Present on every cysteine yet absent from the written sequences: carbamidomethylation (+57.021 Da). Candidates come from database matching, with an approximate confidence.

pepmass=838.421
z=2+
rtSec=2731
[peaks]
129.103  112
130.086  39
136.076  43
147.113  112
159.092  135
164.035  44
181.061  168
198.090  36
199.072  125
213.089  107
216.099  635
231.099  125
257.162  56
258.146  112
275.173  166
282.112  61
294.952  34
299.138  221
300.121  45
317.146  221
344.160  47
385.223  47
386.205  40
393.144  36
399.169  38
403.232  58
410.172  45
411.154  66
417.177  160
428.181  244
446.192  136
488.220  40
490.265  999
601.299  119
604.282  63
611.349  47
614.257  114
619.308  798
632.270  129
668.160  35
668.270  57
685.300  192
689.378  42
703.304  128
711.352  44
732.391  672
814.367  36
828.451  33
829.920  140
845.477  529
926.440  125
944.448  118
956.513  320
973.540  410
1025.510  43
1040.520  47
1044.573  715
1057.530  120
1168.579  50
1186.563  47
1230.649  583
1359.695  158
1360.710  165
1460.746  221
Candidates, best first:
1. SQTEWAQLLESQQK, 0.99
PTMs: none | Formula: C72H114N20O26 | Protein: Protein Aster-B (GRAMD1B, Q3KR37) | Taxon: Homo sapiens | Neutral mass: 1674.827 Da
Identified fragments:
490.265 → y(4)
619.308 → y(5)
1044.573 → y(9)
732.391 → y(6)
216.099 → b(2)
1230.649 → y(10)
845.477 → y(7)
973.540 → y(8)
956.513 → y(8)-NH3
428.181 → b(4)-H2O
299.138 → b(3)-H2O
317.146 → b(3)
1460.746 → y(12)
685.300 → b(6)-H2O
275.173 → y(2)
1360.710 → y(11) M+1
417.177 → int. TEW
1359.695 → y(11)
446.192 → b(4)
159.092 → imm W
632.270 → b(5)
703.304 → b(6)
199.072 → b(2)-NH3
926.440 → b(8)-H2O
231.099 → int. TE
1057.530 → b(9)
601.299 → y(5)-H2O
944.448 → b(8)
614.257 → b(5)-H2O
129.103 → y(1)-H2O
258.146 → y(2)-NH3
147.113 → y(1)
213.089 → int. TE-H2O
403.232 → y(3)
257.162 → y(2)-H2O
1168.579 → b(10)-H2O
344.160 → int. SQQ
1040.520 → b(9)-NH3
385.223 → y(3)-H2O
300.121 → b(3)-NH3
488.220 → int. TEWA
386.205 → y(3)-NH3
130.086 → y(1)-NH3
399.169 → int. TEW-H2O
198.090 → b(2)-H2O
828.451 → y(7)-NH3

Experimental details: The biological source of the sample is Homo sapiens. Precursors were fragmented using HCD.